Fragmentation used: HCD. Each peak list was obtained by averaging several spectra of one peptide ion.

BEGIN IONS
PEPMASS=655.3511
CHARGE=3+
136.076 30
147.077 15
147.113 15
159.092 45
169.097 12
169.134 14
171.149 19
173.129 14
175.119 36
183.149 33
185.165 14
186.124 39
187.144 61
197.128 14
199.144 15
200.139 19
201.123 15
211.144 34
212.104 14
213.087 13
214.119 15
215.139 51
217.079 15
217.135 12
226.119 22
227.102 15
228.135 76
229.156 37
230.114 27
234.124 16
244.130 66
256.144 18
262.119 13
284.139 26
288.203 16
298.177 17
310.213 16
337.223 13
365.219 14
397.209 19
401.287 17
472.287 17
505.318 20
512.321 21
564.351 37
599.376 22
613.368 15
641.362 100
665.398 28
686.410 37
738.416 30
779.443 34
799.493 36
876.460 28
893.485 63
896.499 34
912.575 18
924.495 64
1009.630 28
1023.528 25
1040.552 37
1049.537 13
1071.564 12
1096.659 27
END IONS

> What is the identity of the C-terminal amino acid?
R, arginine.

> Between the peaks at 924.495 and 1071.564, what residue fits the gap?
The gap comes to 147.069. The residue that fits is phenylalanine (F), residue mass 147.068.

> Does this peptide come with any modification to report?
No, nothing to report.

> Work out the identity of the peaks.
175.119 is y1 +R | 288.203 is y2 +L | 401.287 is y3 +I | 564.351 is y4 +Y | 665.398 is y5 +T | 779.443 is y6 +N | 893.485 is y7 +N | 1040.552 is y8 +F | 512.321 is b4 | 641.362 is b5 +E | 738.416 is b6 +P | 924.495 is b7 +W | 1071.564 is b8 +F | 876.460 is y7-NH3 | 1023.528 is y8-NH3 | 613.368 is a5 | 896.499 is a7 | 136.076 is Imm-Y | 159.092 is Imm-W

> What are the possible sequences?
IREIEPWFNNTYILR, confident, 99%

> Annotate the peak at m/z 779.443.
That peak, m/z 779.443, is y6: the last 6 residues (NTYILR), charge 1+.